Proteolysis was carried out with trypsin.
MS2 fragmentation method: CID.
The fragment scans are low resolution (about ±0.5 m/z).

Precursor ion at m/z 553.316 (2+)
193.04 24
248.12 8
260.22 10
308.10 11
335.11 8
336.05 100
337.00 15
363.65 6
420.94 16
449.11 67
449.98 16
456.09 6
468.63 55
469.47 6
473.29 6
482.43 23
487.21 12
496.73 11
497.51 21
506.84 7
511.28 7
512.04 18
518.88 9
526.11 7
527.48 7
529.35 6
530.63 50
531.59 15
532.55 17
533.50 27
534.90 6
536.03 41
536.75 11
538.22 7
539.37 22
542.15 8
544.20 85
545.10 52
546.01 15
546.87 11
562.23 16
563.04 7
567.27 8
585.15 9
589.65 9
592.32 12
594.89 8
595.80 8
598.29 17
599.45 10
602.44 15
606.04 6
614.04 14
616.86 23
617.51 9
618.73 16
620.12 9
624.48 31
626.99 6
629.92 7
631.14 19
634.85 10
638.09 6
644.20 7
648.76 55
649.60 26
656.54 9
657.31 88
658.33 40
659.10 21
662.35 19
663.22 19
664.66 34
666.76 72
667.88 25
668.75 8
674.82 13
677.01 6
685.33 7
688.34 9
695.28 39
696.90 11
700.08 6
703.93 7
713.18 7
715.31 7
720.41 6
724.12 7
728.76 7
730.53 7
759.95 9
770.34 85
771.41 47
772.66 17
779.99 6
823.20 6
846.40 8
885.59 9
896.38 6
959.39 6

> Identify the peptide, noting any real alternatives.
[+57.0215]-YDIIGNILK (prob. 85%) or something unlisted (prob. 15%)

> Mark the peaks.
{"a1": 193.04, "y2": 260.22, "a2": 308.10, "b2": 336.05, "b3": 449.11, "b3 isotope": 449.98, "y4": 487.21, "b4": 562.23, "b4 isotope": 563.04, "y6": 657.31, "y6 isotope": 658.33, "b6-H2O": 715.31, "y7": 770.34, "y7 isotope": 771.41, "b7": 846.40, "y8": 885.59, "b8": 959.39}

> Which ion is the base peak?
For m/z 336.05, the assignment is b2: the first 2 residues (YD), charge 1+.